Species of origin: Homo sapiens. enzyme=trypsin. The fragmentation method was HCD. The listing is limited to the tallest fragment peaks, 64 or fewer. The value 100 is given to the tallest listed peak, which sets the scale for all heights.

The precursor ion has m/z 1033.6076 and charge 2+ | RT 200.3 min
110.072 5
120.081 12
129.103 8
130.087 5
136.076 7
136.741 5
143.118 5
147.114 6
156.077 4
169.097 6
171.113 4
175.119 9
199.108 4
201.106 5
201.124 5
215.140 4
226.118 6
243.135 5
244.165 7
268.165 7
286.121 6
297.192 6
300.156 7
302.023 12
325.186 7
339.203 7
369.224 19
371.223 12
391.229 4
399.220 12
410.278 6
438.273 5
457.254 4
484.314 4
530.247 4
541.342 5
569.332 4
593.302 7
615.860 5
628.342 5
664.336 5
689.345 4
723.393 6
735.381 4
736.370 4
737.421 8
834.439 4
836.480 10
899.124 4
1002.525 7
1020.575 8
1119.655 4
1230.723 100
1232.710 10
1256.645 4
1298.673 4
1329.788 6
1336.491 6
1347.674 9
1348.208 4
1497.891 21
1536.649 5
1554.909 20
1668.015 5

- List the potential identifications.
  * LEGVLGPAVPLPLQALEPPR, almost certain, 99%

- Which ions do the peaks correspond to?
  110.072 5 unassigned
120.081 12 unassigned
129.103 8 unassigned
130.087 5 unassigned
136.076 7 unassigned
136.741 5 unassigned
143.118 5 internal LG-CO
147.114 6 unassigned
156.077 4 unassigned
169.097 6 internal PA
171.113 4 internal LG
175.119 9 y1
199.108 4 unassigned
201.106 5 unassigned
201.124 5 unassigned
215.140 4 a2
226.118 6 internal GPA
243.135 5 b2
244.165 7 unassigned
268.165 7 internal LGP
286.121 6 unassigned
297.192 6 unassigned
300.156 7 b3
302.023 12 unassigned
325.186 7 internal GPAV
339.203 7 internal PLQ
369.224 19 y3
371.223 12 unassigned
391.229 4 unassigned
399.220 12 b4
410.278 6 unassigned
438.273 5 unassigned
457.254 4 unassigned
484.314 4 unassigned
530.247 4 unassigned
541.342 5 unassigned
569.332 4 b6
593.302 7 unassigned
615.860 5 y11^2+
628.342 5 unassigned
664.336 5 unassigned
689.345 4 unassigned
723.393 6 unassigned
735.381 4 unassigned
736.370 4 unassigned
737.421 8 b8
834.439 4 unassigned
836.480 10 b9
899.124 4 unassigned
1002.525 7 unassigned
1020.575 8 y9
1119.655 4 unassigned
1230.723 100 y11
1232.710 10 unassigned
1256.645 4 unassigned
1298.673 4 unassigned
1329.788 6 y12
1336.491 6 unassigned
1347.674 9 unassigned
1348.208 4 unassigned
1497.891 21 y14
1536.649 5 unassigned
1554.909 20 y15
1668.015 5 y16